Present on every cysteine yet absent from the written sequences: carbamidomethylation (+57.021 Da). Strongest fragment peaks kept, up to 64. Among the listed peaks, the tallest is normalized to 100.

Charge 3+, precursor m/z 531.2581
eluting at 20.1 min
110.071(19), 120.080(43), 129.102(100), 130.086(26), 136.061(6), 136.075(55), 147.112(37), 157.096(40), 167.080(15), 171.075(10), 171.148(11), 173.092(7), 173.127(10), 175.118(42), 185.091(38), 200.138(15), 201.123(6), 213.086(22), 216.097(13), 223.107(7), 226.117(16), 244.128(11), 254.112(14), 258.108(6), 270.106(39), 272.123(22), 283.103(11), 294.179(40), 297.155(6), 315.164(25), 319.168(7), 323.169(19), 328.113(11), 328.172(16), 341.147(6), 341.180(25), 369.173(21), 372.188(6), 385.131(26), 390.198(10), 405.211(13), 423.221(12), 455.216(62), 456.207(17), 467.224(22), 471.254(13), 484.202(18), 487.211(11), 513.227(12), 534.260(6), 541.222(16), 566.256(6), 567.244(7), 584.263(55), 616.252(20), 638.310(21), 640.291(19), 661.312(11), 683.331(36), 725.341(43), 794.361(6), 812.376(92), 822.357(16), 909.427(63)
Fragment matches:
F immonium	120.080
y(1)-H2O	129.102
y(1)-NH3	130.086
y(1)	147.112
internal GV	157.096
internal PS-H2O	167.080
internal PS	185.091
b(2)	200.138
internal DP	213.086
internal SQ	216.097
internal KD	244.128
internal QE	258.108
internal PDG	270.106
internal DGV	272.123
y(2)	294.179
b(3)-H2O	297.155
b(3)	315.164
internal DPD	328.113
internal KDP	341.180
internal PDGV	369.173
internal DPDG	385.131
y(3)-H2O	405.211
y(3)	423.221
y(8) 2+	455.216
internal KDPD	456.207
internal PSSSQ	487.211
b(6)-H2O	566.256
b(6)	584.263
internal PSSSQE	616.252
y(5)	638.310
b(7)	683.331
y(6)	725.341
y(7)-H2O	794.361
y(7)	812.376
y(8)	909.427
Call: AKDPDGVPSSSQEFK
P(correct): 0.99
Mods: none | Molecular formula: C68H106N18O26 | Calculated monoisotopic mass: 1590.7526 Da | Cleavages seen: 10 of 14 | Protein's organism: Phaeodactylum tricornutum | Measured neutral mass: 1590.752 Da | Stretches of unproven order: A1-K2, P4-G6, S11-Q12

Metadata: The sample under study is from Phaeodactylum tricornutum. Cells grown in Mf medium, then 3 days iron-deficient ± 1 µM Ga(III)-DFCH; sonication with digitonin, acetone precipitation, trypsin digestion, ZipTip desalting; nanoLC C18 50 cm, 2 h gradient, Q Exactive Plus, HCD Top20 DDA. Experimental condition: material: cells. Enzyme used for proteolysis: trypsin. Mass spectrometer used: Q Exactive Plus.